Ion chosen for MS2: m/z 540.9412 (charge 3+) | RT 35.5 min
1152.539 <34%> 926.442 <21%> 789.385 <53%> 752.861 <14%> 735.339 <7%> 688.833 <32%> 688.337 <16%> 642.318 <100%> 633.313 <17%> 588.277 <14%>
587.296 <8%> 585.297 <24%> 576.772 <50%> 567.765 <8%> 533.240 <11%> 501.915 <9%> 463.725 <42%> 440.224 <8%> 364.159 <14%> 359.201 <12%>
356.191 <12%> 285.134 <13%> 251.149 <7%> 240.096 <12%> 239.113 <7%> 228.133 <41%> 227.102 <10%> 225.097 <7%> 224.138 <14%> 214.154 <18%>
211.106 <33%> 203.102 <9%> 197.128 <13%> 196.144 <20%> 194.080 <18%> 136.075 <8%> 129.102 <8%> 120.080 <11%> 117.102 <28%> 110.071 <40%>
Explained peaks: 110.071 = imm. H, 120.080 = imm. F, 203.102 = y2, 211.106 = b2-17, 227.102 = PE internal, 228.133 = b2, 285.134 = HF internal, 356.191 = b3, 359.201 = y3, 364.159 = PEH internal, 440.224 = GPER internal, 463.725 = y8(2+), 567.765 = y10-18(2+), 576.772 = y10(2+), 585.297 = y5, 633.313 = y11(2+), 642.318 = y6, 688.337 = y12-18(2+), 688.833 = y12-17(2+), 752.861 = y13-17(2+), 789.385 = y7, 926.442 = y8, 1152.539 = y10
Peptide: VQQLPEHFGPERPS
Reliability: near certain
Mods: none | Chemical formula: C72H109N21O22 | Error: -2.4 ppm | Share of listed intensity explained: 75% | Cleavages seen: 9 of 13 | Source protein: Sex comb on midleg-like protein 4 (SCML4, Q8N228) | Measured neutral mass: 1619.802 Da

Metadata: Sample species: Homo sapiens. The data were collected using HCD fragmentation.